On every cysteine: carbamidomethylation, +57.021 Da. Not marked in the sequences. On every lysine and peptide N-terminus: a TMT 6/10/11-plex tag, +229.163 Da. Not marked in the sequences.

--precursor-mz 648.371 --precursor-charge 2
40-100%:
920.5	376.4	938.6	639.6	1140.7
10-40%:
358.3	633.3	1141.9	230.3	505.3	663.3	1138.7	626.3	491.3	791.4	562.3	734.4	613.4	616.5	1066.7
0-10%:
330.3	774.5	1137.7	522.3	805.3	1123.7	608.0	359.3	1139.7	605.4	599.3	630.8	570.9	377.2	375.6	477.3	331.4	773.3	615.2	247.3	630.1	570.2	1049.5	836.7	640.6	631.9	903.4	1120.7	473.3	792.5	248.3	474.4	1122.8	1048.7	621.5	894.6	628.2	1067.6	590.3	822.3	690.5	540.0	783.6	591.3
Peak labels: b6 (920.5), y1 (376.4), y6 (938.6), p-H2O^2+ (639.6), b1 (358.3), b3 (633.3), b2 (505.3), y4 (663.3), y2 (491.3), y5 (791.4), y3 (562.3), b4 (734.4), b3-NH3 (616.5), a1 (330.3), b5 (805.3), b1 isotope (359.3), a3 (605.4), y1 isotope (377.2), a2 (477.3), b6-NH3 (903.4), y2-H2O (473.3), y5 isotope (792.5)
Peptide matches: {"QFQTADK": "99%"}
Modified residues: only the fixed ones; Elemental formula: C52[13C]8H96N12[15N]2O17; Matched intensity: 65%; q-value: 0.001; Protein: Dynein heavy chain 8 (PAPYR_5947, A0ABQ8ULL9); Protein positions: 1132-1138; Measured neutral mass: 1294.727 Da; Order not shown by the fragments: none

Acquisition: The analysed material came from Paratrimastix pyriformis. Sample conditions: material: cells; tmt channels: differential centrifugation subcellular fractions (LOPIT). Enzymatic digestion was performed using trypsin. The instrument was Orbitrap Fusion, and the fragmentation method was CID. The fragment scans are low resolution (about ±0.5 m/z).